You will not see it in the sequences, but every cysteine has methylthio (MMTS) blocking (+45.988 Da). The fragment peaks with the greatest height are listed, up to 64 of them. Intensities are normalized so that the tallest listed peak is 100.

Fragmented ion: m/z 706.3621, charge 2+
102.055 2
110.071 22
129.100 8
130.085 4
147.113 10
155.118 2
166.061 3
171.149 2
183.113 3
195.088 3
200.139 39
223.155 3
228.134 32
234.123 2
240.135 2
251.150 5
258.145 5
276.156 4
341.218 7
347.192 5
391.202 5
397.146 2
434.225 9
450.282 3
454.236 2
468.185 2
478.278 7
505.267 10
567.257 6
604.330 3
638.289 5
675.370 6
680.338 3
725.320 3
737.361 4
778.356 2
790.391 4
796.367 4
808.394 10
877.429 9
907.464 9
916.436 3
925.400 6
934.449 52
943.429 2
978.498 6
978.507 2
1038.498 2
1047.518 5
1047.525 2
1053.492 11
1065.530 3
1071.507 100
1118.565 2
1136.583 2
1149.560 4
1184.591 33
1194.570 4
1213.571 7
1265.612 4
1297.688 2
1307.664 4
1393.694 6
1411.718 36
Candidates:
1. NIIHGSDAVASAEK	75%
2. NLIHGSDAVASAEK	20%
Leucine and isoleucine cannot be told apart here.
Interpreted peaks (first sequence): 1071.507 is y(11), 934.449 is y(10), 200.139 is a(2), 1411.718 is prec, 1184.591 is y(12), 228.134 is b(2), 110.071 is imm(H), 1053.492 is y(11)-H2O, 808.394 is b(8), 147.113 is y(1), 505.267 is y(5), 877.429 is y(9), 907.464 is b(9), 434.225 is y(4), 478.278 is b(4), 341.218 is b(3), 675.370 is y(7), 978.498 is b(10), 258.145 is y(2)-H2O, 251.150 is internal IH, 347.192 is y(3), 276.156 is y(2), 130.085 is y(1)-NH3, 790.391 is y(8), 1265.612 is b(13), 737.361 is b(7), 604.330 is y(6), 916.436 is y(10)-H2O, 195.088 is internal HG, 1065.530 is b(11), 450.282 is a(4), 223.155 is internal IH-CO, 1118.565 is b(12)-H2O, 1297.688 is y(13), 1047.525 is b(11)-H2O, 102.055 is imm(E), 454.236 is b(9)^2+, 397.146 is internal HGSD

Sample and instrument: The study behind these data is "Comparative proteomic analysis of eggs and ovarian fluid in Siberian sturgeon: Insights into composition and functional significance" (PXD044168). The sample comes from Acipenser baerii. Cleavage enzyme: trypsin. The spectra were recorded on Orbitrap Exploris 480.